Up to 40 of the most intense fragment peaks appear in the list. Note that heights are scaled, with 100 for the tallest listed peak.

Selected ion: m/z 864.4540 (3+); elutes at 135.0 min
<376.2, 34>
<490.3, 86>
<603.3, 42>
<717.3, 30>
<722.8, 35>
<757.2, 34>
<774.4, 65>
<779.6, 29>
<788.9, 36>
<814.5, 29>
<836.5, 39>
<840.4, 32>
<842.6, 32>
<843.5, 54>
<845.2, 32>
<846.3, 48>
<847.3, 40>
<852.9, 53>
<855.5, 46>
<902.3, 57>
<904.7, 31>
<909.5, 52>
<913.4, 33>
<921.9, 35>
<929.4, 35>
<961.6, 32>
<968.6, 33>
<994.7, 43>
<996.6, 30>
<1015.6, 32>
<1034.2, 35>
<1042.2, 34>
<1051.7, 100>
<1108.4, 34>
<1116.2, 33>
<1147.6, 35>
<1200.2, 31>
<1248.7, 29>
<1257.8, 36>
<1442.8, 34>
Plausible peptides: {"ERDVYEELLTQAEIQGNINK(+229.16)": 0.99}
Mods: a TMT 6/10/11-plex tag on K20
Calculated mass: 2590.3442 Da
Mass error: -1.5 ppm
Share of listed intensity explained: 50%
Bond coverage: 10 of 19
Neutral mass: 2590.340 Da
Residues the ladder does not order: E1-L8, Q11-E13
Fragment ions:
376.2,y1
490.3,y2
603.3,y3
717.3,y4
722.8,y11++
774.4,y5
779.6,y12++
788.9,b13++
836.5,y13++ or b14-H2O++
845.2,b14++
902.3,y6
909.5,b15++
1015.6,y7
1034.2,b8
1051.7,b18++
1108.4,b19++
1147.6,b9
1248.7,b10

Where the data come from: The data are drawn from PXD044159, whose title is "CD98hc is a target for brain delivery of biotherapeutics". The sample was sourced from Homo sapiens. Proteolysis was carried out with trypsin. Fragmentation: CID; instrument: Orbitrap Fusion. The fragment scans are low resolution (about ±0.5 m/z).